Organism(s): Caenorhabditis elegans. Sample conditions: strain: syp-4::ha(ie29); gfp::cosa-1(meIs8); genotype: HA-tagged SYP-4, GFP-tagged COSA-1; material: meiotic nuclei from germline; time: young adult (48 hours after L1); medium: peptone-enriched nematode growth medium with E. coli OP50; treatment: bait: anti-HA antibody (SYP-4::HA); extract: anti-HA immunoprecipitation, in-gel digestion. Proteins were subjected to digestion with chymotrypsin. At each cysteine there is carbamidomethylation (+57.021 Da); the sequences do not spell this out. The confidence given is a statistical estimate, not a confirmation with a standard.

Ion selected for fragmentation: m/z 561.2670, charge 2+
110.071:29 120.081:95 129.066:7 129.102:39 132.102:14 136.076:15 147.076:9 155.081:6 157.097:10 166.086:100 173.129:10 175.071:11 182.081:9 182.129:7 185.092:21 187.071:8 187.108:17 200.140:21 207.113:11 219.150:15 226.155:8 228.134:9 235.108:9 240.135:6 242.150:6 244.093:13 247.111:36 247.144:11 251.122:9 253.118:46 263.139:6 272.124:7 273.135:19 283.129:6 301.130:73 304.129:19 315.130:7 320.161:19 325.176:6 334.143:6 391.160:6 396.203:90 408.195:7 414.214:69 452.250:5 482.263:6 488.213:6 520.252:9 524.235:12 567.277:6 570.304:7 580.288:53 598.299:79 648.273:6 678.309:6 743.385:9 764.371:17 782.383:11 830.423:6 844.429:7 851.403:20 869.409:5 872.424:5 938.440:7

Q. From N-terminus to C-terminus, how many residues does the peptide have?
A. Length: 10 residues.

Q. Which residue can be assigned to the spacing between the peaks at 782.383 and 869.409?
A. Gap: 87.026 | Match: serine (S) | Residue mass: 87.032

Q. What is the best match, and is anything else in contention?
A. HYLPSPSSSF
Estimated confidence: 99%

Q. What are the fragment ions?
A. 110.071 [H immonium], 120.081 [F immonium], 136.076 [Y immonium], 147.076 [int SS-28], 157.097 [int PS-28], 166.086 [y1], 175.071 [int SS], 185.092 [int PS], 235.108 [y2-18], 253.118 [y2], 272.124 [int SPS], 273.135 [a2], 301.130 [b2], 396.203 [b3-18], 414.214 [b3], 524.235 [y5], 570.304 [a5], 580.288 [b5-18], 598.299 [b5], 764.371 [b7-18], 782.383 [b7], 851.403 [b8-18], 869.409 [b8], 938.440 [b9-18]